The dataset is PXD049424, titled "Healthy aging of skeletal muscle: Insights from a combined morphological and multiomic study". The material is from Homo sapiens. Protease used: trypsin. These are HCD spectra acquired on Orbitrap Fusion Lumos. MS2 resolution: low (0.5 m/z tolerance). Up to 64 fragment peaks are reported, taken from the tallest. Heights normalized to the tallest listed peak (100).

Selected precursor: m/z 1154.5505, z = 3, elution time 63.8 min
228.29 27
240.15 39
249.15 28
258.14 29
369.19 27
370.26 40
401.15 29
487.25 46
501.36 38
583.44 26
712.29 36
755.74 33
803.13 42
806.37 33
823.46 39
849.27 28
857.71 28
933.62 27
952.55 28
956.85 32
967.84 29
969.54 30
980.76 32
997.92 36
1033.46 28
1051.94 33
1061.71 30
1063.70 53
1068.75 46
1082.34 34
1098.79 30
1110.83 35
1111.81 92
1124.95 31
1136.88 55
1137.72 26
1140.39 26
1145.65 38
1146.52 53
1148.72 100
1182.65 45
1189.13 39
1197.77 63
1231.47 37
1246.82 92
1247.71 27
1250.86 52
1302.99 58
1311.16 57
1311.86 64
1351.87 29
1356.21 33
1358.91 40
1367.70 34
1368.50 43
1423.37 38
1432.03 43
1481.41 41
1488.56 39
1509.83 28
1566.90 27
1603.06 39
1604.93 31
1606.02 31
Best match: EKNDLQLQVQAEAEGLADAEERC(+305.07)DQLIK, very low
Labelled peaks:
228.29 27 unknown
240.15 39 b2-H2O
249.15 28 unknown
258.14 29 b2
369.19 27 unknown
370.26 40 unknown
401.15 29 unknown
487.25 46 b4
501.36 38 y4
583.44 26 b5-NH3
712.29 36 unknown
755.74 33 unknown
803.13 42 unknown
806.37 33 unknown
823.46 39 b7-H2O
849.27 28 unknown
857.71 28 unknown
933.62 27 y14++
952.55 28 b8-NH3
956.85 32 unknown
967.84 29 b18-H2O++
969.54 30 b8
980.76 32 unknown
997.92 36 y15++
1033.46 28 y16++
1051.94 33 unknown
1061.71 30 unknown
1063.70 53 unknown
1068.75 46 unknown
1082.34 34 unknown
1098.79 30 unknown
1110.83 35 unknown
1111.81 92 y27+++
1124.95 31 unknown
1136.88 55 unknown
1137.72 26 unknown
1140.39 26 unknown
1145.65 38 unknown
1146.52 53 unknown
1148.72 100 precursor-H2O+++
1182.65 45 unknown
1189.13 39 unknown
1197.77 63 y19++
1231.47 37 unknown
1246.82 92 y20++
1247.71 27 unknown
1250.86 52 unknown
1302.99 58 unknown
1311.16 57 y21++
1311.86 64 unknown
1351.87 29 unknown
1356.21 33 unknown
1358.91 40 unknown
1367.70 34 y22++
1368.50 43 unknown
1423.37 38 unknown
1432.03 43 y23++
1481.41 41 b24++
1488.56 39 y24++
1509.83 28 y10
1566.90 27 unknown
1603.06 39 y26++
1604.93 31 unknown
1606.02 31 unknown